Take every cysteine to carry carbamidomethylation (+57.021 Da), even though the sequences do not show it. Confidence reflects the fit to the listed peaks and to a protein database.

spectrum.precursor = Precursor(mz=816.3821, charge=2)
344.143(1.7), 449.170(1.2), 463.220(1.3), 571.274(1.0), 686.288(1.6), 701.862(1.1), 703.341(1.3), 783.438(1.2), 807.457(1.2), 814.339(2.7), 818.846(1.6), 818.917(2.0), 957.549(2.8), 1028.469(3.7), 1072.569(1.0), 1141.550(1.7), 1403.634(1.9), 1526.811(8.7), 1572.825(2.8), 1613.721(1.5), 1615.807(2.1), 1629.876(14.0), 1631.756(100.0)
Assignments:
  344.143 b3
  571.274 y8^2
  814.339 y6
  1028.469 y7
  1141.550 y8
  1403.634 y10
  1631.756 prec
Sequence: DIDFLK[hydroxyisobutyryl]EEEHDR (40%)
Neutral mass: 1630.750 Da

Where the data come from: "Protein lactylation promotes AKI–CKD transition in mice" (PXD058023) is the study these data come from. Source species: Mus musculus. Sample conditions: material: kidney. The proteins were cleaved with trypsin. The mass spectrometer was timsTOF Pro. Multiply charged fragments may be listed at their singly charged m/z, since the data were charge-deconvoluted.